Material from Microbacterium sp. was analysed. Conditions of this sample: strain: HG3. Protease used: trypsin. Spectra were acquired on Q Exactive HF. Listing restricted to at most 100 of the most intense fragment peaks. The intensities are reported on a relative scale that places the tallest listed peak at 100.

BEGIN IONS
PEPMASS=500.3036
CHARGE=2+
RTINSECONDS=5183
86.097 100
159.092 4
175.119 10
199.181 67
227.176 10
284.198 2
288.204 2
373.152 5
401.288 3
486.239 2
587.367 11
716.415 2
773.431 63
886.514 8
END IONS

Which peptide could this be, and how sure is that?
#1 LIGEWLLR (near certain)

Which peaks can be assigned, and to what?
86.097 imm. L/I, 159.092 imm. W, 175.119 y1, 199.181 a2, 227.176 b2, 284.198 b3, 288.204 y2, 373.152 int GEW, 401.288 y3, 486.239 int IGEW, 587.367 y4, 716.415 y5, 773.431 y6, 886.514 y7

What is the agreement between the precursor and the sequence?
The error is +1.3 ppm, given a calculated m/z of 500.3029.

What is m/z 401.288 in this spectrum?
At m/z 401.288: y3, corresponding to the last 3 residues (LLR), charge 1+.